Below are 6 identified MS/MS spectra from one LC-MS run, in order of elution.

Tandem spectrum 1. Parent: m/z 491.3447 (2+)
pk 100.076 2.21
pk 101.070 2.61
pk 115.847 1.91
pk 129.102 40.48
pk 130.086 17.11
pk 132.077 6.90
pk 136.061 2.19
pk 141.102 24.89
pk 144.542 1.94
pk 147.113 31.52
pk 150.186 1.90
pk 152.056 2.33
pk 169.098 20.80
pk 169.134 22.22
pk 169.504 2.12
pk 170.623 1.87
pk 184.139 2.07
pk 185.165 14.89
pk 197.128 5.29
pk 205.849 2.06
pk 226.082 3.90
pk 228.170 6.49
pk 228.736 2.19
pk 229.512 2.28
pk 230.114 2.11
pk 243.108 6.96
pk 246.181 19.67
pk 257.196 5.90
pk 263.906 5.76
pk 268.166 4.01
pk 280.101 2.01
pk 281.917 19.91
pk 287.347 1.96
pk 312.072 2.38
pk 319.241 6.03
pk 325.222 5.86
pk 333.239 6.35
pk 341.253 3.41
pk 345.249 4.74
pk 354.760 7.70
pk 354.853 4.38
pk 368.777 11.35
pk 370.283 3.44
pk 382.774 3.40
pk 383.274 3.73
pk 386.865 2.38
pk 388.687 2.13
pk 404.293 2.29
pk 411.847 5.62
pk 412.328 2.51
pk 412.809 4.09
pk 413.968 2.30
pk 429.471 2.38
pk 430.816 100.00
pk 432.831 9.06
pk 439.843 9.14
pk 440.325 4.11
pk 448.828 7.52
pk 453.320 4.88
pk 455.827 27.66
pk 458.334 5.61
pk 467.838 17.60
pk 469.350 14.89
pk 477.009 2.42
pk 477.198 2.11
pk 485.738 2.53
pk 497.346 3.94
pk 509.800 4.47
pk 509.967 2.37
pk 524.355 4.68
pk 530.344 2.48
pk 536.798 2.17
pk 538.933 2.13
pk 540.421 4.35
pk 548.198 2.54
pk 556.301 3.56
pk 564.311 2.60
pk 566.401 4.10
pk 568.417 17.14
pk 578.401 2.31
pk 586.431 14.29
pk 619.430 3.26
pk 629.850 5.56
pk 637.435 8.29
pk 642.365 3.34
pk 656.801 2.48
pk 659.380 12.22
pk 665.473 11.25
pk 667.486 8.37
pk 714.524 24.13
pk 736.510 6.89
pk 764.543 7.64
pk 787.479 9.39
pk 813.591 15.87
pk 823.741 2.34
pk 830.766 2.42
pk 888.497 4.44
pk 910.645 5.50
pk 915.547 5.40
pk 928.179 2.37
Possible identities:
1. APVKKLVVK, probability 99%
Precursor error: +0.2 ppm
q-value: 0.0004
Annotation:
129.10,y1-H2O
130.09,y1-NH3
141.10,a2
147.11,y1
169.10,b2
228.17,y2-H2O
246.18,y2
268.17,b3
325.22,int PVK
341.25,int KLV
345.25,y3
370.28,int KKL
440.33,y4-H2O
453.32,int PVKK
455.83,y8(2+)
458.33,y4
469.35,int VKKL
524.36,b5
566.40,int PVKKL
586.43,y5
619.43,b6-H2O
637.44,b6
665.47,int PVKKLV
714.52,y6
736.51,b7
813.59,y7
910.65,y8

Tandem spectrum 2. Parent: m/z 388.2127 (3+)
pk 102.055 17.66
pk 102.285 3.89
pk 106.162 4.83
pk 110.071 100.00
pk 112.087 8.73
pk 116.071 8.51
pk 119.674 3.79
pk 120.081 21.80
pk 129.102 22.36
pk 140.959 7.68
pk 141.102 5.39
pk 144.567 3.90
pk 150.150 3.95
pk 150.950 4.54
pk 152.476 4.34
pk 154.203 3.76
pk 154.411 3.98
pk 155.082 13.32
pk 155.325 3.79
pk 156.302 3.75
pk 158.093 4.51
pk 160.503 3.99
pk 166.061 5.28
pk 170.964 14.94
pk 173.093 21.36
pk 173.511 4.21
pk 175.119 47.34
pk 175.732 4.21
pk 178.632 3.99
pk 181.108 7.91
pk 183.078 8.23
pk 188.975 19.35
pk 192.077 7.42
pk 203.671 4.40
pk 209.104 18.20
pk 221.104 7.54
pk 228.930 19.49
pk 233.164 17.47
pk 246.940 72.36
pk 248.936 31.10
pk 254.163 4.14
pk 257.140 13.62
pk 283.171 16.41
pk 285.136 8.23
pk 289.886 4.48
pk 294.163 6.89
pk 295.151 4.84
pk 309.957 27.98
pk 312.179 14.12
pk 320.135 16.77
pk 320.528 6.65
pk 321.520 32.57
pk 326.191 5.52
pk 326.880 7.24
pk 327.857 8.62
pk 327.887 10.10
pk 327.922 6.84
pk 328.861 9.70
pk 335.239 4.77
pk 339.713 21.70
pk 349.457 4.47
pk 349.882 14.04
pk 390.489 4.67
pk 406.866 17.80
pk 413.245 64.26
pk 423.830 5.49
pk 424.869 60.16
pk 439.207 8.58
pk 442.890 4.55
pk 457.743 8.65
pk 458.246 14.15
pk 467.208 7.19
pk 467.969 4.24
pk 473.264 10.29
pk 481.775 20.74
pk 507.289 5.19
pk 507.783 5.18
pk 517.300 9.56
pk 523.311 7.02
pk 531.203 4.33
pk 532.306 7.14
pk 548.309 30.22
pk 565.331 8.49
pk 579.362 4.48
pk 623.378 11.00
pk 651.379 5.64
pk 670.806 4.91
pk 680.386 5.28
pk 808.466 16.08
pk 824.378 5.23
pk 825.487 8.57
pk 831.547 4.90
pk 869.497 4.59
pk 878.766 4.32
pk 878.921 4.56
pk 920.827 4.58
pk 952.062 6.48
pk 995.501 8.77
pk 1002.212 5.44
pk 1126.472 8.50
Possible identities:
1. EAHFLPRHR, probability 99%
Precursor error: +0.6 ppm
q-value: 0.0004
Annotation:
102.06,a1
110.07,Imm-H
112.09,Imm-R-NH3
120.08,Imm-F
158.09,y1-NH3
173.09,a2
175.12,y1
183.08,b2-H2O
283.17,y4(2+)
295.15,y2-NH3
312.18,y2
320.14,b3-H2O
321.52,y7(3+)
339.71,y5(2+)
413.25,y6(2+)
467.21,b4-H2O
473.26,y7-NH3(2+)
481.78,y7(2+)
517.30,y8(2+)
548.31,y4-NH3
565.33,y4
808.47,y6-NH3
825.49,y6

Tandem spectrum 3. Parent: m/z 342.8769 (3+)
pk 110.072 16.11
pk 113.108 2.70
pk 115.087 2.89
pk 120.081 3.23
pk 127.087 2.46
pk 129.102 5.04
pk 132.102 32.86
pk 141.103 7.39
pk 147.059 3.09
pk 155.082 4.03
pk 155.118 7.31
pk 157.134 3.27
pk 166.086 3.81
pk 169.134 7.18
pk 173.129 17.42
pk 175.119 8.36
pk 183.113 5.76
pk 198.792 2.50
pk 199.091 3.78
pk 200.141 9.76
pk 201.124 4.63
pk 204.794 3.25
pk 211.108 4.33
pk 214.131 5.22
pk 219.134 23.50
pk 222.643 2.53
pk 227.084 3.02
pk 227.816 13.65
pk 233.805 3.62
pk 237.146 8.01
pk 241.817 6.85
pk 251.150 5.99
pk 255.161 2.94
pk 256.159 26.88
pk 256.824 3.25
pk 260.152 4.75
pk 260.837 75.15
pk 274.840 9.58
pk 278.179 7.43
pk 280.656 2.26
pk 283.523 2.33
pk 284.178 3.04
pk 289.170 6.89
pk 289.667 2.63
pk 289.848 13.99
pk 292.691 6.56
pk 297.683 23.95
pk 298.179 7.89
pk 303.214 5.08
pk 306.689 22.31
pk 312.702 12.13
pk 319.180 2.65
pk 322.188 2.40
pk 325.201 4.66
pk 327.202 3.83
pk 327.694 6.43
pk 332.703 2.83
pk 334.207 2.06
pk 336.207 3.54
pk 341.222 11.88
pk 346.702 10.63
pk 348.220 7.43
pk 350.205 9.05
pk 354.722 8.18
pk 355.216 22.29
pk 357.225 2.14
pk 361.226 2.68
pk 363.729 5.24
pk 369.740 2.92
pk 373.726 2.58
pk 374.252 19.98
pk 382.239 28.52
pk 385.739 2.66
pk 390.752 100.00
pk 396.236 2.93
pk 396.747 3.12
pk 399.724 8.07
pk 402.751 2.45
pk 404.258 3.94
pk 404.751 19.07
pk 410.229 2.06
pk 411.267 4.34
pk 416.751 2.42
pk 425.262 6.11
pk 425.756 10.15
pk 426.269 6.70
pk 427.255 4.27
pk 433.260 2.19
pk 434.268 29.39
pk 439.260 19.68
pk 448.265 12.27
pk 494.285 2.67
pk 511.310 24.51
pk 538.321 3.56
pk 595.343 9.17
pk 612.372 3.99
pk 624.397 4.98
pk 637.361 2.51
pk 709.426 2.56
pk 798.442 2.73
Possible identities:
1. RRNKGPVSI, probability 99%
Precursor error: -0.5 ppm
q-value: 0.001
Annotation:
132.10,y1
201.12,y2-H2O
214.13,b3(2+)
219.13,y2
278.18,b4(2+)
297.68,b5-H2O(2+)
298.18,b5-NH3(2+)
306.69,b5(2+)
346.70,b6-NH3(2+)
355.22,b6(2+)
396.24,b7-NH3(2+)
404.75,b7(2+)
410.23,b3-NH3
427.26,b3
439.26,b8-H2O(2+)
448.27,b8(2+)
538.32,b4-NH3
595.34,b5-NH3
612.37,b5
709.43,b6

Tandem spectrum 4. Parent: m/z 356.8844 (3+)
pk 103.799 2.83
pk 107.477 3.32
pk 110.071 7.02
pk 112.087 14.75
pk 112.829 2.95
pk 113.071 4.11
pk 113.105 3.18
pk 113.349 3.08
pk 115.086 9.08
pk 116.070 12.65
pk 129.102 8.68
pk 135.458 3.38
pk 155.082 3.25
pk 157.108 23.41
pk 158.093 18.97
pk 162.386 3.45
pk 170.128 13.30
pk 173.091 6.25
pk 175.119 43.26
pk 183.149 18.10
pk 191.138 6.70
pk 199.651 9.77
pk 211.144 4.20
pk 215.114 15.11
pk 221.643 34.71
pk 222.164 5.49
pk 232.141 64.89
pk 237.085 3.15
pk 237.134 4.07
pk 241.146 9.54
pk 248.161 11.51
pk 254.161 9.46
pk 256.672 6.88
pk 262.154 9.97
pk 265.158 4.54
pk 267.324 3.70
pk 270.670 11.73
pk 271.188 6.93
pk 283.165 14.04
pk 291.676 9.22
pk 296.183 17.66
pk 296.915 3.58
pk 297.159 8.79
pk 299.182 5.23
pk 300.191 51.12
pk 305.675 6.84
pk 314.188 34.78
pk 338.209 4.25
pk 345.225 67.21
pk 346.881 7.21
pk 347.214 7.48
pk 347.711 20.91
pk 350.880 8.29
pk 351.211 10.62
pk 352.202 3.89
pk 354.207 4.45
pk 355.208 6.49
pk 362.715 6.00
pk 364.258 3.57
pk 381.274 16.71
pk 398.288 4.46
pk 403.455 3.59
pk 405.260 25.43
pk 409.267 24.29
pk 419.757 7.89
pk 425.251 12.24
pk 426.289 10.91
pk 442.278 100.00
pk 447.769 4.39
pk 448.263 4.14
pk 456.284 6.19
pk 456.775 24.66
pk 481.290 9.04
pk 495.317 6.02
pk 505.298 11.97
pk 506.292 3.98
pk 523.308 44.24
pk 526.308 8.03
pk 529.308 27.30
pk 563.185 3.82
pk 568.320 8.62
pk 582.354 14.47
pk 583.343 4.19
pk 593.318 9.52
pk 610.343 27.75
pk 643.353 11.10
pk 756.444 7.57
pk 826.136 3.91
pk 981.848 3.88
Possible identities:
1. RRLNSPIGR, probability 99%
Precursor error: +0.2 ppm
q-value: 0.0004
Annotation:
112.09,Imm-R-NH3
157.11,b2(2+)
158.09,y1-NH3
175.12,y1
183.15,int PI-CO
211.14,int PI
215.11,y2-NH3
221.64,y4(2+)
232.14,y2
265.16,y5(2+)
270.67,b4(2+)
296.18,b2-NH3
305.68,b5-NH3(2+)
314.19,b5(2+)
345.23,y3
350.88,parent-H2O(3+)
351.21,parent-NH3(3+)
362.72,b6(2+)
409.27,b3-NH3
425.25,y4-NH3
442.28,y4
447.77,b8(2+)
448.26,y8-NH3(2+)
456.78,y8(2+)
523.31,b4-NH3
529.31,y5
610.34,b5-NH3
643.35,y6
756.44,y7

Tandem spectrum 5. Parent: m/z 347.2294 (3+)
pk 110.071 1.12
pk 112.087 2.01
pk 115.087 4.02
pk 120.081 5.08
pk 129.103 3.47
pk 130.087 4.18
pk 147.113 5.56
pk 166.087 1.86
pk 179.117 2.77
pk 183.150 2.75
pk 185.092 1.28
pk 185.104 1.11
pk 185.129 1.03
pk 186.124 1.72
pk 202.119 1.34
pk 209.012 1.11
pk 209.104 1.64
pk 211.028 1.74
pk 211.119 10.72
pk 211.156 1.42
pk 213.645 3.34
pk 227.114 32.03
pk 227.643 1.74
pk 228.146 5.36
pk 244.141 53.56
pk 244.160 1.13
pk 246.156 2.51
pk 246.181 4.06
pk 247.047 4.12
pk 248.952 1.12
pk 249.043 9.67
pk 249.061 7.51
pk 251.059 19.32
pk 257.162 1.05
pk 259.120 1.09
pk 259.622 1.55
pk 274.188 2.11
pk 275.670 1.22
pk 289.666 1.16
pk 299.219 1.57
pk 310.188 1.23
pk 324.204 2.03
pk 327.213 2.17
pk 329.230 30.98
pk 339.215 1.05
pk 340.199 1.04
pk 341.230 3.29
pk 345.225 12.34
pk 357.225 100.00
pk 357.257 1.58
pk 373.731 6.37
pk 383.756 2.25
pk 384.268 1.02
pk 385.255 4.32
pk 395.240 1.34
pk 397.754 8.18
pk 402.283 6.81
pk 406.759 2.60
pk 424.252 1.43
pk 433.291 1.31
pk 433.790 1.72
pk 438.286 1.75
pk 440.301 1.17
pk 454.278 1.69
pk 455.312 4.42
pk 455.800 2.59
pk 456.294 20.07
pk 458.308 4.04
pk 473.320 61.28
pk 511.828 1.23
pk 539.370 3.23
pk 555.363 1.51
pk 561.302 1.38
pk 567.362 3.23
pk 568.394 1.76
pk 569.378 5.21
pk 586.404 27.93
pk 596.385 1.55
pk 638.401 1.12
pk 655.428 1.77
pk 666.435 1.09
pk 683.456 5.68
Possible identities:
1. SRLPLARVK, probability 99%
Precursor error: +0.2 ppm
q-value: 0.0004
Annotation:
112.09,Imm-R-NH3
129.10,y1-H2O
130.09,y1-NH3
147.11,y1
179.12,b3(2+)
185.13,int LA
227.11,b2-NH3
227.64,b4(2+)
228.15,int AR
244.14,b2
246.18,y2
275.67,b5-NH3(2+)
327.21,int ARV
329.23,a3
339.22,b3-H2O
340.20,b3-NH3
341.23,parent-H2O(3+)
357.23,b3
385.26,y3-NH3
397.75,b7(2+)
402.28,y3
438.29,b8-H2O(2+)
440.30,int LARV
454.28,b4
455.31,y4-H2O
456.29,y4-NH3
473.32,y4
539.37,a5
567.36,b5
569.38,y5-NH3
586.40,y5
638.40,b6
666.44,y6-NH3
683.46,y6

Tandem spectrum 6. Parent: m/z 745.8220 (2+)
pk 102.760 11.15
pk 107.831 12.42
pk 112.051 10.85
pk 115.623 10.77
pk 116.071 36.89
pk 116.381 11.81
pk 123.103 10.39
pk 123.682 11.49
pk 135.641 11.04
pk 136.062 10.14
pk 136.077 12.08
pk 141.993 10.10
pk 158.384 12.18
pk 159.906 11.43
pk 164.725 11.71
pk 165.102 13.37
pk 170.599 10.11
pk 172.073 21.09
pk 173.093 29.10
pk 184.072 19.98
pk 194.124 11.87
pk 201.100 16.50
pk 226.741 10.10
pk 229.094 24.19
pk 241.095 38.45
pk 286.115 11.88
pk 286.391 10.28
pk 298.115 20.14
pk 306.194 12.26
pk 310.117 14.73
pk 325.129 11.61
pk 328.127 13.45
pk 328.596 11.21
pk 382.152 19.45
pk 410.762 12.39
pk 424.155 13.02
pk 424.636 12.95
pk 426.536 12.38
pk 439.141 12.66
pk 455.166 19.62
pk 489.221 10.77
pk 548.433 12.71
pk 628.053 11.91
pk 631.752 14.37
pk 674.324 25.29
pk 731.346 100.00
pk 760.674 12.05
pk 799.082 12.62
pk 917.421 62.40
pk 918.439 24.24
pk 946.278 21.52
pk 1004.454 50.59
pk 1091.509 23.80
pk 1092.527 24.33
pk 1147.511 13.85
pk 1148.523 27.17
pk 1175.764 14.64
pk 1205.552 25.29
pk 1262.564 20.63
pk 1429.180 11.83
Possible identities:
1. GGGGGGGSSWGGRSNSGP, probability 99%
Precursor error: +0.0 ppm
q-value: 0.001
Annotation:
116.07,y1
172.07,b3
173.09,y2
201.10,a4
229.09,b4
286.12,b5
325.13,b6-H2O
382.15,b7-H2O
674.32,y7
731.35,y8
917.42,y9
1004.45,y10
1148.52,y12
1262.56,y14

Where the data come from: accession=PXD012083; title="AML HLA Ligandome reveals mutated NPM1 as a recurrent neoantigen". The analysed material came from Homo sapiens. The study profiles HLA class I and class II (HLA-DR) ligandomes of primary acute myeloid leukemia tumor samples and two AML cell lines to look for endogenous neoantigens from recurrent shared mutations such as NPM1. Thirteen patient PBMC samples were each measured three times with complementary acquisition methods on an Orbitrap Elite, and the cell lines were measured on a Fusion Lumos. Cell lysis, HLA class I capture with W6/32 or HLA-DR capture with L243 on Protein A Sepharose, acetic acid elution, MWCO filtration, C18 StageTip desalting; nanoLC-MS/MS on in-house C18 columns, Orbitrap Elite (patients) or Fusion Lumos (cell lines). Protease: none. Ions fragmented via HCD.